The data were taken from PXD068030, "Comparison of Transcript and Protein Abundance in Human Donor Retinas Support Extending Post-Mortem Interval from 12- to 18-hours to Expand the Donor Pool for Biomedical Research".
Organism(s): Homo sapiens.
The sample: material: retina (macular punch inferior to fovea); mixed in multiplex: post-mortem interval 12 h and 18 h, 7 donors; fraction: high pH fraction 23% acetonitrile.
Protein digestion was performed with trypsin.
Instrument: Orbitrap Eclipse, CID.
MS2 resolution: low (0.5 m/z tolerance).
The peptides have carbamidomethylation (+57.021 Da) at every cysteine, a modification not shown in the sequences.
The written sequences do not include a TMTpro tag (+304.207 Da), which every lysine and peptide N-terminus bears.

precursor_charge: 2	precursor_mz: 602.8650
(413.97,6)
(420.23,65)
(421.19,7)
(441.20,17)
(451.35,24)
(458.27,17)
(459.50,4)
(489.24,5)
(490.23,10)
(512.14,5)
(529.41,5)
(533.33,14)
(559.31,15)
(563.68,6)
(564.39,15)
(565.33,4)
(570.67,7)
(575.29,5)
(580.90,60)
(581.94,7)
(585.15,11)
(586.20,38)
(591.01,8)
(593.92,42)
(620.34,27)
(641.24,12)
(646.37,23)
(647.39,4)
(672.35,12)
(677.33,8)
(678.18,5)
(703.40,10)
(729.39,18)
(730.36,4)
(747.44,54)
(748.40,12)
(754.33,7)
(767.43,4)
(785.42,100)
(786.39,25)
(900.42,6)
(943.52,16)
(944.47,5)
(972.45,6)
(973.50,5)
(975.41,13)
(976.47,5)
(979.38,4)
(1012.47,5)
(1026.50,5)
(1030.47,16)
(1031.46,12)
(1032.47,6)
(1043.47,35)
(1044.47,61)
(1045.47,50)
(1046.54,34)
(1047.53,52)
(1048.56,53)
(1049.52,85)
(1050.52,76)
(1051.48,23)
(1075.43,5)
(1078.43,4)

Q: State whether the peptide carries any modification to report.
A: None to report.

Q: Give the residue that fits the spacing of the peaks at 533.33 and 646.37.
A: For a gap of 113.04, the match is leucine or isoleucine (L/I), with residue mass 113.08.

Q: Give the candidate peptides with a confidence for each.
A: {"DLLTPVSR": "very strong, 99%"}

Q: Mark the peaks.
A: y7 785.42, b1 420.23, b4 747.44, precursor-H2O^2 593.92, y7 iso1 786.39, b3 646.37, b4-H2O 729.39, y4 458.27, y4-NH3 441.20, b7 1030.47, b6 943.52, y5 559.31, b2 533.33, b4 iso1 748.40, y6 672.35, b7 iso1 1031.46, b1 iso1 421.19, b7-H2O 1012.47, b6 iso1 944.47, y7-H2O 767.43, b4-H2O iso1 730.36, b3 iso1 647.39